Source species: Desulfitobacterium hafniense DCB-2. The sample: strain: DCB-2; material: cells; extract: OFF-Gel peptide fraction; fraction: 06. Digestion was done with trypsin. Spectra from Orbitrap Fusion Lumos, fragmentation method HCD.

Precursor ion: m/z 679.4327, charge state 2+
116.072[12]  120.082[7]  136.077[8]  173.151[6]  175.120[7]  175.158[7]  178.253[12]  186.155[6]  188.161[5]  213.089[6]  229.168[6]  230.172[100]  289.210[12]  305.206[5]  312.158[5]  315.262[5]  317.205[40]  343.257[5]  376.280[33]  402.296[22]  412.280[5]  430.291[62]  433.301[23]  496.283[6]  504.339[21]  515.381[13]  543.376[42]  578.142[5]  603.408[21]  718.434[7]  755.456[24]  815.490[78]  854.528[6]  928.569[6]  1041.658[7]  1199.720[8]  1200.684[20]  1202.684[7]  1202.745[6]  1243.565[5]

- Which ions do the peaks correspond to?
  376.280  y1
433.301  y2
504.339  y3
603.408  y4
718.434  y5
815.490  y6
928.569  y7
1041.658  y8
317.205  b1
430.291  b2
543.376  b3
755.456  b5
854.528  b6
412.280  b2-18
289.210  a1
402.296  a2
515.381  a3
213.089  int(PD)
312.158  int(PDV)
230.172  cleaved tag

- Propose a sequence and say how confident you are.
  [TMT6plex]-SLLPDVAGK[TMT6plex] (confidence 99%)